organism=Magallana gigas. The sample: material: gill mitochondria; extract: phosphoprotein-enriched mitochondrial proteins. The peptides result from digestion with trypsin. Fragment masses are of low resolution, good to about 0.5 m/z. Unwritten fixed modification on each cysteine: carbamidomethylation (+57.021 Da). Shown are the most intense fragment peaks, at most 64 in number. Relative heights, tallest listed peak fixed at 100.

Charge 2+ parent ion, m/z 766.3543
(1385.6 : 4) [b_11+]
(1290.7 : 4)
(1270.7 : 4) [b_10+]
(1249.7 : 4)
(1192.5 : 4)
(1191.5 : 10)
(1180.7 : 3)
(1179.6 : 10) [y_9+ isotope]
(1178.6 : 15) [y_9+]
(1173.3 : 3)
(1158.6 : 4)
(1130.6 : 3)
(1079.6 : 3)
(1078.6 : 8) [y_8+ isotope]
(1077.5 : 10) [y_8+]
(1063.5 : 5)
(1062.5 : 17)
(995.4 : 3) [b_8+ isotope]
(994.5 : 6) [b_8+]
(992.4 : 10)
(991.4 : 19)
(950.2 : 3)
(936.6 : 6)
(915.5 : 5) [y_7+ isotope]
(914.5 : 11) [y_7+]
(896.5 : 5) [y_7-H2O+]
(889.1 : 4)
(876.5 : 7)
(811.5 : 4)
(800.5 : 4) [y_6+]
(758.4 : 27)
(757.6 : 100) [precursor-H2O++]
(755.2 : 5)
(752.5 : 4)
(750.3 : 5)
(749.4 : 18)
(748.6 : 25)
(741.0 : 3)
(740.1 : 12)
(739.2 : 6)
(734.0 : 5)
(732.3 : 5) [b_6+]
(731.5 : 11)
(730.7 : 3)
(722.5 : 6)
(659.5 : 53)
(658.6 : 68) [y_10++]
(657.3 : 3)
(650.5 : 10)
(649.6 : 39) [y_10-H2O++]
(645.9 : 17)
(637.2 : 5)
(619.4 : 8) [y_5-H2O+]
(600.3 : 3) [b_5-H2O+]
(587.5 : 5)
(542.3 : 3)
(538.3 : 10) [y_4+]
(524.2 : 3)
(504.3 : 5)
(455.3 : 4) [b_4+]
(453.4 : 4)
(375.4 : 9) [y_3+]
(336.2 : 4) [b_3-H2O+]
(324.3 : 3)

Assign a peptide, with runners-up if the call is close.
SEHTYNYVYLDK, probability 0.99

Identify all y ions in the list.
y3, y4, y6, y7, y8, y9 and y10.

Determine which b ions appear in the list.
b4, b6, b8, b10 and b11.